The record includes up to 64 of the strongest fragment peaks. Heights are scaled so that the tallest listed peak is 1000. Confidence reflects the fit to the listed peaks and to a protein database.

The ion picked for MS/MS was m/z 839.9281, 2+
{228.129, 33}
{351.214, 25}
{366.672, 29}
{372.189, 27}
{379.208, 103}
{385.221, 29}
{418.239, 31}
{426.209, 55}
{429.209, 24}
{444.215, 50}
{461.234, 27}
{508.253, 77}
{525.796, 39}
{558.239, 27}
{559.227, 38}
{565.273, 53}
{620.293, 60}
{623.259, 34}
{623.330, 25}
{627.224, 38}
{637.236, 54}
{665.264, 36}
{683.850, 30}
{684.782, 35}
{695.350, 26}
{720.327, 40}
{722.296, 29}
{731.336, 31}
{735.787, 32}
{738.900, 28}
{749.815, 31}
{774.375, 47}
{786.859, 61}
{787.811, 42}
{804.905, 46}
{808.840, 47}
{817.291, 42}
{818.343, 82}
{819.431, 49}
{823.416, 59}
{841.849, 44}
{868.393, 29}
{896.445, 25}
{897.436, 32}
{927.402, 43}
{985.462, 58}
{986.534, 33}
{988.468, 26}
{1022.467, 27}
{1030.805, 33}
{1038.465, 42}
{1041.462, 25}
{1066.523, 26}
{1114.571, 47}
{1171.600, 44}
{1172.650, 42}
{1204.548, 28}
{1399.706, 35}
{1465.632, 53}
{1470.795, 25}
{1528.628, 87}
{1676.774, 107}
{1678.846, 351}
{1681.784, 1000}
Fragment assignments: 351.21 (a4), 379.21 (b4), 385.22 (y3-NH3), 508.25 (b5), 565.27 (b6), 774.38 (b8-H2O), 986.53 (y9), 1022.47 (b10), 1114.57 (y10), 1171.60 (y11), 1399.71 (y13), 1678.85 (parent)
First choice: AHAVEGQVDDVVGNLR
Confidence: strong
Other possibilities: none
Mods: none; Monoisotopic mass: 1677.8434 Da; Backbone bonds with an ion: 6 of 15; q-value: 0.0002; Protein match: Laminin subunit beta-3 (Lamb3, Q61087); Position in protein: 969-984; Species: Mus musculus; Residues whose order the peaks leave open: A1-A3, V8-D10, V11-R16

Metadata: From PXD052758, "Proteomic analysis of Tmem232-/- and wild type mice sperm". The specimen is from Mus musculus. The sample: material: sperm from caudal epididymis; time: 8 weeks old; multiplexed genotypes: Tmem232 knockout and wild type. The protease used was trypsin. Spectrometer: timsTOF Pro. These are deconvoluted peaks, so an ion of higher charge, the precursor included, can appear at its 1+ m/z.